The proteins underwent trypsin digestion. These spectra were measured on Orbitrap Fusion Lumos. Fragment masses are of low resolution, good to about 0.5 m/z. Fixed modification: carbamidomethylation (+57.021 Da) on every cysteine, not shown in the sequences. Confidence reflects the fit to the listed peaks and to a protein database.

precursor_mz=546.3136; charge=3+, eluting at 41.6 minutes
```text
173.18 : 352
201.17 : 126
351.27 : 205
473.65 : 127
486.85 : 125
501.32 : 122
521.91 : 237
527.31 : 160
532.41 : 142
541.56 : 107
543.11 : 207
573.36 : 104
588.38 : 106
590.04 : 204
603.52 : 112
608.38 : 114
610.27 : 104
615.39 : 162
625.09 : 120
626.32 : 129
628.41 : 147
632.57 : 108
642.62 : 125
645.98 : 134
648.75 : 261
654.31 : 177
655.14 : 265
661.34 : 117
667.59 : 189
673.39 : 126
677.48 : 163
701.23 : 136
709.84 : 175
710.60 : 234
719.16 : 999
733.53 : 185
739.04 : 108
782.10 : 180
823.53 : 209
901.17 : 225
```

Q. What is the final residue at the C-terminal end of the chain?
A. Lysine (K)

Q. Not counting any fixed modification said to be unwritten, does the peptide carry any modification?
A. No modifications to list.

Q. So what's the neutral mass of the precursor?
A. The neutral mass is 1635.919 Da, from (m/z − 1.00728) × 3.

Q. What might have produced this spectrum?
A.
#1 SLEELELPKHSKVK: 99%

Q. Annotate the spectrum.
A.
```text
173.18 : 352 a_2+
201.17 : 126 b_2+
351.27 : 205 ?
473.65 : 127 ?
486.85 : 125 ?
501.32 : 122 ?
521.91 : 237 ?
527.31 : 160 ?
532.41 : 142 ?
541.56 : 107 ?
543.11 : 207 ?
573.36 : 104 ?
588.38 : 106 ?
590.04 : 204 y_10++
603.52 : 112 ?
608.38 : 114 ?
610.27 : 104 ?
615.39 : 162 ?
625.09 : 120 ?
626.32 : 129 ?
628.41 : 147 ?
632.57 : 108 b_11++
642.62 : 125 ?
645.98 : 134 ?
648.75 : 261 ?
654.31 : 177 y_11++
655.14 : 265 ?
661.34 : 117 ?
667.59 : 189 ?
673.39 : 126 ?
677.48 : 163 ?
701.23 : 136 b_6+
709.84 : 175 ?
710.60 : 234 ?
719.16 : 999 y_12++
733.53 : 185 ?
739.04 : 108 ?
782.10 : 180 ?
823.53 : 209 y_7+
901.17 : 225 ?
```

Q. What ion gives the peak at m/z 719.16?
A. m/z 719.16 corresponds to y_12++, i.e. the last 12 residues (EELELPKHSKVK), charge 2+.

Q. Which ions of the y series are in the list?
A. y7, y10, y11 and y12.